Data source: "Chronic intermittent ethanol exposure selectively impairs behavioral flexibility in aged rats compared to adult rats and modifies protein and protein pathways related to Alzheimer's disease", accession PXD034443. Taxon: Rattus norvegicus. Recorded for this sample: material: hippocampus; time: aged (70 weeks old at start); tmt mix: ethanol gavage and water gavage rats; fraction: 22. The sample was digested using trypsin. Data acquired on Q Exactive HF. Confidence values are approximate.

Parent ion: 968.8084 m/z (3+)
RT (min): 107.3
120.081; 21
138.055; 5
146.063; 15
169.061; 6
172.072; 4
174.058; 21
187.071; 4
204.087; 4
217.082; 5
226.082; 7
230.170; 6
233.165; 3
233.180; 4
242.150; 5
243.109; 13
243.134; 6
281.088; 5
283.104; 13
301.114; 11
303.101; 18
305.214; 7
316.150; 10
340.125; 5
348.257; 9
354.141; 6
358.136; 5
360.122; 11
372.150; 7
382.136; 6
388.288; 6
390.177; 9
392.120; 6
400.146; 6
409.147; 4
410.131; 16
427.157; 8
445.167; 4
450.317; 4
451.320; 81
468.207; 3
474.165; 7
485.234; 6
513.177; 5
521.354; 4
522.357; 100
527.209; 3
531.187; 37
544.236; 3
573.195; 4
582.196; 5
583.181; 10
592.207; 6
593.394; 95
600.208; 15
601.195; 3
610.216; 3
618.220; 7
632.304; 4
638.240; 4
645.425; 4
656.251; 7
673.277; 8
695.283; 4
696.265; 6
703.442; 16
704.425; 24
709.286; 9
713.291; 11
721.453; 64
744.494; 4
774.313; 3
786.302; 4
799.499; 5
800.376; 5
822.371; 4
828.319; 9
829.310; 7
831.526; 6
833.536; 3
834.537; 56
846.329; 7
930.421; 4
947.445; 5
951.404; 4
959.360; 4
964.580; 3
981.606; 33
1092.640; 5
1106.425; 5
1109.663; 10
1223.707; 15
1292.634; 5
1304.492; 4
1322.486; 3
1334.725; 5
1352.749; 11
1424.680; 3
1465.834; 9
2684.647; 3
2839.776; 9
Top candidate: [Acetyl]-MEGNGSIDMFSEVLENQFLQAAK[TMTpro]
Confidence: secure
Elemental formula: C120[13C]7H199N29[15N]2O42S2
Calculated mass: 2903.4006 Da
Share of listed intensity explained: 75%
Cleavages seen: 17 of 22
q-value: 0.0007
From protein: Thioredoxin domain-containing protein 9 (Txndc9, Q8K581)
Location: 1-23
Residues the ladder does not order: I7-D8, M9-V13
Matched peaks:
ion	m/z
immonium F	120.08
a1	146.06
int EG-18	169.06
int GN	172.07
b1	174.06
int EG	187.07
int SE	217.08
int LQ	242.15
int NQ	243.11
int LE	243.13
int EGN-18	283.10
int EGN	301.11
b2	303.10
cleaved tag	305.21
int SID	316.15
int ENQ-18	354.14
int EGNG	358.14
b3	360.12
int ENQ	372.15
int NQF	390.18
y1	451.32
b4	474.17
int LENQ	485.23
b5-18	513.18
y2	522.36
b5	531.19
y3	593.39
b6-18	600.21
b6-17	601.20
b6	618.22
y4-18	703.44
y4-17	704.43
b7-18	713.29
y4	721.45
b8-18	828.32
b8-17	829.31
y5	834.54
b8	846.33
b9-18	959.36
y6-17	964.58
y6	981.61
y7-17	1092.64
b10-18	1106.43
y7	1109.66
y8	1223.71
y9	1352.75
y10	1465.83